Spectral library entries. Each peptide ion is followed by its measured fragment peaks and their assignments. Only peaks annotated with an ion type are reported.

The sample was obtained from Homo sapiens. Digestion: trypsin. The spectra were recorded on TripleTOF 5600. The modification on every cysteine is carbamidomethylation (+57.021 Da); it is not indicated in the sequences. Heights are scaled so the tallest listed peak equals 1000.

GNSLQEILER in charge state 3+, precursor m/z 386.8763
```text
84.045 -> I=121 = E-H2O immonium
86.095 -> I=425 = L/I immonium
175.124 -> I=114 = y(1)
241.093 -> I=114 = b(3)-H2O
304.165 -> I=360 = y(2)
354.177 -> I=215 = b(4)-H2O
372.190 -> I=85 = b(4)
385.211 -> I=109 = y(6)-H2O++
417.252 -> I=1000 = y(3)
530.328 -> I=272 = y(4)
611.286 -> I=85 = b(6)-H2O
629.301 -> I=223 = b(6)
641.365 -> I=113 = y(5)-H2O
659.362 -> I=93 = y(5)
724.365 -> I=120 = b(7)-H2O
770.421 -> I=93 = y(6)-NH3
787.448 -> I=100 = y(6)
```
Estimated probability: 99%